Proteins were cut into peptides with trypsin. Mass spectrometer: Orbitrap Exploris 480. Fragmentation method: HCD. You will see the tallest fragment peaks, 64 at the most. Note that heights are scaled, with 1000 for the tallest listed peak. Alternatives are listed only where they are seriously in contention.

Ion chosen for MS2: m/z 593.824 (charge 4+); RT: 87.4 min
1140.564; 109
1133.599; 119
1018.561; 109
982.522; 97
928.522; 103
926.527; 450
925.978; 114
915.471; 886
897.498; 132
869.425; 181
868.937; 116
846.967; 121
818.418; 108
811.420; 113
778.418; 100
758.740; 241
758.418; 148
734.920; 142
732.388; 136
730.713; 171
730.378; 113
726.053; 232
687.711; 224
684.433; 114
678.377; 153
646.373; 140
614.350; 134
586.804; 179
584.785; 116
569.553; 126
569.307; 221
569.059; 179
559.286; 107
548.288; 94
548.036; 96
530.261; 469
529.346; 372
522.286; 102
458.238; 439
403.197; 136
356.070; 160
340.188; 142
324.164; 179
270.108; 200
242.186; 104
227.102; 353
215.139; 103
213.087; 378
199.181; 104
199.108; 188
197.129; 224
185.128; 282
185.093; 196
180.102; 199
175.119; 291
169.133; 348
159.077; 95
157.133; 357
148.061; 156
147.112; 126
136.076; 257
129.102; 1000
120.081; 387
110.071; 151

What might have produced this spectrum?
VPDGPLTSHLQAIKPGDQVLMR [confident]

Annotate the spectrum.
y8 (915.471) | y8 2+ (458.238) | a2 (169.133) | y1 (175.119) | y20 3+ (726.053) | y19 3+ (687.711) | b2 (197.129) | y21 4+ isotope (569.307) | internal-PDG (270.108) | y21 4+ (569.059) | y12 2+ (678.377) | H immonium (110.071) | y21 3+ (758.418) | y13 2+ (734.920) | y5 (646.373) | y11 2+ (614.350) | y16 2+ (897.498) | y21 4+ 2nd isotope (569.553) | y15 2+ (846.967) | y7 (818.418) | y9 2+ (522.286)